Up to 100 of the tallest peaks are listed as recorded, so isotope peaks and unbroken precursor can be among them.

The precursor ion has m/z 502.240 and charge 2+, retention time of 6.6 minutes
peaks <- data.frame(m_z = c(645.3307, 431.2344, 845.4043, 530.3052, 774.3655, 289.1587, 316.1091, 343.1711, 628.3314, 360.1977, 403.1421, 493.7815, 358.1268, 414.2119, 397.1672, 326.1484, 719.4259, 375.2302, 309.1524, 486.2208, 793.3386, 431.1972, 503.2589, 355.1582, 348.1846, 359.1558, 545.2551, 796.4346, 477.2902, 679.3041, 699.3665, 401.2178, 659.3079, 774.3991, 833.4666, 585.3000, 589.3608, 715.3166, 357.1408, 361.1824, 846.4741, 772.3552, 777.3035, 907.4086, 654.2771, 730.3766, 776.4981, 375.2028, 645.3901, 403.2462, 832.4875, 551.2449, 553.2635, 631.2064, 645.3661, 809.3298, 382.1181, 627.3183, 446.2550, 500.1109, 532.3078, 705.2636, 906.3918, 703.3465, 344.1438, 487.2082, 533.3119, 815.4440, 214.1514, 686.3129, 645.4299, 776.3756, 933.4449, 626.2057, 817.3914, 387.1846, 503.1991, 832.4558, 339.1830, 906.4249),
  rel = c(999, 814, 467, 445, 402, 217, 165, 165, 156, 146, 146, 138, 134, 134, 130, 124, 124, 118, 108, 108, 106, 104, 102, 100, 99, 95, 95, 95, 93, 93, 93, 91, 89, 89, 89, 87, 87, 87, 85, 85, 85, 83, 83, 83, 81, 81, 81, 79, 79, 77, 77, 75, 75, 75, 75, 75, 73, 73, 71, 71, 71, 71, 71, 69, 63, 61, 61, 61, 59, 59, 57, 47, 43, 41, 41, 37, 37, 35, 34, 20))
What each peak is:
| m/z | ion |
|---|---|
| 289.1587 | y3 +GGR |
| 360.1977 | y4 +A |
| 431.2344 | y5 +A |
| 530.3052 | y6 +V |
| 645.3307 | y7 +D |
| 774.3655 | y8 +E |
| 845.4043 | y9 +A |
| 359.1558 | b4 |
| 715.3166 | b8 |
| 772.3552 | b9 +G |
| 343.1711 | y4-17 |
| 414.2119 | y5-17 |
| 627.3183 | y7-18 |
| 344.1438 | int. EDV |
| 403.1421 | int. SAED |
Call: ASAEDVAAGGR, very strong, 99%
Formula: C39H66N14O17
Intensity explained: 45%
Bonds covered: 8 of 10
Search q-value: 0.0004

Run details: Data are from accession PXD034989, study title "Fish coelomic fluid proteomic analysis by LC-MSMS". The protease here was trypsin. Mass spectrometer: timsTOF Pro.